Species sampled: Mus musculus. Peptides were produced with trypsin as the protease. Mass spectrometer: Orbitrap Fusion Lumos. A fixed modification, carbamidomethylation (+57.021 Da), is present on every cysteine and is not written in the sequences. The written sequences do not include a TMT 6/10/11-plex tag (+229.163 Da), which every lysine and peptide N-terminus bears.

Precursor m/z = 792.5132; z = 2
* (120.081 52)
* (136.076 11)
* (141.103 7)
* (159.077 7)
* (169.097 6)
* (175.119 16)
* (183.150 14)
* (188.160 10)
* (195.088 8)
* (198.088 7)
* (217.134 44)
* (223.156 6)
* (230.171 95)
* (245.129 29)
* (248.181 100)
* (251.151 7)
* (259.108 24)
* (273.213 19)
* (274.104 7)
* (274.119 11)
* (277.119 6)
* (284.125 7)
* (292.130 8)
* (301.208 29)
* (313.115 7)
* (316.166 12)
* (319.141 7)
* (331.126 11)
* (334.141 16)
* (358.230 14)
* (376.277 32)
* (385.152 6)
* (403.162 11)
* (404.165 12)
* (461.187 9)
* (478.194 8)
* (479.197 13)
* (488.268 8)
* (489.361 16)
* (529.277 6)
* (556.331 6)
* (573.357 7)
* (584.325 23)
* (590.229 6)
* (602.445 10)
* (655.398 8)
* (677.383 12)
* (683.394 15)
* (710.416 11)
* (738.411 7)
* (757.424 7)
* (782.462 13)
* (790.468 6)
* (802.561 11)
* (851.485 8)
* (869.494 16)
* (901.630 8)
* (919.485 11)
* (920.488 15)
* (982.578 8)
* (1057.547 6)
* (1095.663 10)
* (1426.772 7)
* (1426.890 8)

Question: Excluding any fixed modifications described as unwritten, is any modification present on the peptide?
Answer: No modification to report.

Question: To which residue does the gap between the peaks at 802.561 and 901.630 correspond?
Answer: Subtraction gives 99.069, which matches the residue mass of valine (V) (99.068).

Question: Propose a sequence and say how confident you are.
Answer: {"AGPEVVSLLLK": 0.99}

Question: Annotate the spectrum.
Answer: 230.171 (tag ion) | 376.277 (y1) | 301.208 (b1) | 584.325 (b4) | 273.213 (a1) | 869.494 (b7) | 489.361 (y2) | 683.394 (b5) | 358.230 (b2) | 782.462 (b6) | 802.561 (y5) | 602.445 (y3) | 1095.663 (b9) | 982.578 (b8) | 655.398 (a5) | 851.485 (b7-H2O) | 901.630 (y6) | 284.125 (internal-GPE) | 556.331 (a4)